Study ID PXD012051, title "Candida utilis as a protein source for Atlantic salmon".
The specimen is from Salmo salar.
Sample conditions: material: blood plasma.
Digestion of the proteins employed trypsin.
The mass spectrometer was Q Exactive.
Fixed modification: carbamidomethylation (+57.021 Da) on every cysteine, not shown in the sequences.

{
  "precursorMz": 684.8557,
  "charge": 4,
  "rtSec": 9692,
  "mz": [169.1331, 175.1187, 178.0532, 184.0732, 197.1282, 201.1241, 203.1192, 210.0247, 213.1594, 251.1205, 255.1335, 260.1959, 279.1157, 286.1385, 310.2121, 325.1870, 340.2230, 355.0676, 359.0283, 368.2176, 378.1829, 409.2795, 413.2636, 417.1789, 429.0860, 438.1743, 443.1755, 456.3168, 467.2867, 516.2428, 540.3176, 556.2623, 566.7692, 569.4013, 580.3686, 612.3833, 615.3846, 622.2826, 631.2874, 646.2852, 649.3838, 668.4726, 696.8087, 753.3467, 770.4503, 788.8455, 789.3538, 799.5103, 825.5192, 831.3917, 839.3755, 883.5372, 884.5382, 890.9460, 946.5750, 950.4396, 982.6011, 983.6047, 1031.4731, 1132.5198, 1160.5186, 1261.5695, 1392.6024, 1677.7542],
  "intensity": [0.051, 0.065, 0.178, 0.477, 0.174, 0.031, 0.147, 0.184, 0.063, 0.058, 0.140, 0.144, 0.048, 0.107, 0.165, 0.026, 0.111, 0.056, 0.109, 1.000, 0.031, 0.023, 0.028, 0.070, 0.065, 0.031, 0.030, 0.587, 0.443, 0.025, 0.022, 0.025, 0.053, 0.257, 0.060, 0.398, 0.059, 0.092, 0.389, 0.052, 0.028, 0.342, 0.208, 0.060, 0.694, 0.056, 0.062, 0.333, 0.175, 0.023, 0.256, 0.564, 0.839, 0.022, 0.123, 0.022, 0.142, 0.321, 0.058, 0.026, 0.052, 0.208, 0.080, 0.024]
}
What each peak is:
y2 +IK 260.1959
y4 +PV 456.3168
y5 +L 569.4013
y6 +V 668.4726
y7 +M 799.5103
y8 +F 946.5750
b4 443.1755
b5 +I 556.2623
b9 1031.4731
b9²⁺ 516.2428
b10 +T 1132.5198
b10²⁺ 566.7692
b11 +E 1261.5695
b11²⁺ 631.2874
b12 +M 1392.6024
b12²⁺ 696.8087
b13²⁺ +L 753.3467
b15 +GD 1677.7542
b15²⁺ 839.3755
b11-H2O²⁺ 622.2826
internal LGD 286.1385
internal VLP 310.2121
internal FMV 378.1829
internal VLPV 409.2795
internal MLGD 417.1789
Possible sequences:
1. TPEDIRDGFTEMLGDLFMVLPVIK: 0.99
Elemental formula: C124H198N28O37S2
Backbone bonds with an ion: 14 of 23
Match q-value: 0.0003